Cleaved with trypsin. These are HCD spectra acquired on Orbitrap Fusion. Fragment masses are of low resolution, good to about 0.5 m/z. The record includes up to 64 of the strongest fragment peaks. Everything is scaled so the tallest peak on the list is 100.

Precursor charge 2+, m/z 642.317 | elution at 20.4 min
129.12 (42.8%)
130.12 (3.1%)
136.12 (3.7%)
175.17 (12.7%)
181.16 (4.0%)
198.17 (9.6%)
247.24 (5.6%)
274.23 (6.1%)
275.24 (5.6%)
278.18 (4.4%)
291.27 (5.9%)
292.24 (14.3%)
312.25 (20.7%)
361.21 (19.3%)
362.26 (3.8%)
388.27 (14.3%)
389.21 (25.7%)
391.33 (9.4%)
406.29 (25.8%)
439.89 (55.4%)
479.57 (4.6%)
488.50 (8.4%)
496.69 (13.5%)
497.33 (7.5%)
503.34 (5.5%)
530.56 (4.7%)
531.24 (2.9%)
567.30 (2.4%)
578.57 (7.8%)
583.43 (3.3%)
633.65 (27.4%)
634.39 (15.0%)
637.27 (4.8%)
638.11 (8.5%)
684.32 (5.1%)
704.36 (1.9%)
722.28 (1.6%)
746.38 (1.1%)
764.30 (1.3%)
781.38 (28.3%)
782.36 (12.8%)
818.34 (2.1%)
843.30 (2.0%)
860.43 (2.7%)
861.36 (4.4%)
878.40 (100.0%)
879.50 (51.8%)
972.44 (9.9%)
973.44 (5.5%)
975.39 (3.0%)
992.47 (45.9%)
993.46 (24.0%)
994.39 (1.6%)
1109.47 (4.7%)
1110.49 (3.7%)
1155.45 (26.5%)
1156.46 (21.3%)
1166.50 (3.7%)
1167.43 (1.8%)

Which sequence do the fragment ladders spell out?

The 2+ precursor ion, m/z 642.317, has neutral mass 1282.619 Da.

y series, C-terminal residue first, counted from water plus a proton (19.018):
y1 175.17: +156.15 = R
y2 312.25: +137.08 = H
y ion 684.32: +372.07 = a gap consistent with W + W
y ion 781.38: +97.06 = P
y ion 878.40: +97.02 = P
y ion 992.47: +114.07 = N
y ion 1155.45: +162.98 = Y
From the end of the y ladder to the whole peptide (MH+): 128.18 = K/Q

From the N-terminus, the b series, with one proton (1.007) as its origin:
b2 292.24: +291.23 = a gap, perhaps K/Q + Y
b3 406.29: +114.05 = N
b4 503.34: +97.05 = P
b ion 843.30: +339.96 = a gap (residues unknown)
b ion 972.44: +129.14 = E
b ion 1109.47: +137.03 = H
Between the last b ion and the whole peptide (MH+ - H2O): 156.15 = R

Between the cleavages of b 843.30 and y 684.32, by the precursor mass: 242.99 = a gap, perhaps D + K/Q, or E + N, or G + W, or R + S

These steps get as far as (K/Q)YNPP[242.99]EHR, leaving the gaps open.

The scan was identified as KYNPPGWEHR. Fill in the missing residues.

GW weighs 243.101, for the gap of 242.99.
Whole peptide: calculated 1282.621 Da, measured 1282.619.

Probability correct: 0.99
Ions assigned: {"136.12": "immonium Y", "175.17": "y1", "274.23": "b2-18", "292.24": "b2", "312.25": "y2", "388.27": "b3-18", "389.21": "b3-17", "391.33": "y6^2", "406.29": "b3", "439.89": "y7^2", "496.69": "y8^2", "503.34": "b4", "583.43": "b5-17", "633.65": "precursor-18^2", "684.32": "y5", "781.38": "y6", "782.36": "y6 iso1", "843.30": "b7", "860.43": "y7-18", "861.36": "y7-17", "878.40": "y7", "879.50": "y7 iso1", "972.44": "b8", "973.44": "b8 iso1", "975.39": "y8-17", "992.47": "y8", "993.46": "y8 iso1", "1109.47": "b9", "1110.49": "b9 iso1", "1155.45": "y9", "1156.46": "y9 iso1"}